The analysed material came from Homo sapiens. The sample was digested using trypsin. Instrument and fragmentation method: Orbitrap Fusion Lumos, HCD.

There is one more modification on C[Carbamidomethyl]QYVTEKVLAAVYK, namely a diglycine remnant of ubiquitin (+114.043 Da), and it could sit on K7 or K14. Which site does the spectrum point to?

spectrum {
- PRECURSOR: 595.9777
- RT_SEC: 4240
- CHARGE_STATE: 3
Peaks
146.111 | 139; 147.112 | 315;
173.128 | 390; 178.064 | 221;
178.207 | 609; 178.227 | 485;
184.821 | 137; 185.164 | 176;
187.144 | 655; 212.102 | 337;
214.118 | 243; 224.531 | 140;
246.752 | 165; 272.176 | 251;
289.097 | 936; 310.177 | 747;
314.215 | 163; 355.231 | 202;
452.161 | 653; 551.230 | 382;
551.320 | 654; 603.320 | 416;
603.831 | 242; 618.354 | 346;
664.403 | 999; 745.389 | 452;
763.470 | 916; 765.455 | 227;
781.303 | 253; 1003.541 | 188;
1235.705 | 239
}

Ion(s) y2 at 310.177, y6 at 664.403 and y7 at 763.470: match for K7, no match for K14. Site = K7; peptide = C[Carbamidomethyl]QYVTEK[GG]VLAAVYK.

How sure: almost certain, 99%
Ion assignments: 147.11 y1 | 289.10 b2 | 310.18 y2 | 452.16 b3 | 551.23 b4 | 551.32 y5 | 618.35 y10^2 | 664.40 y6 | 763.47 y7 | 1235.71 y10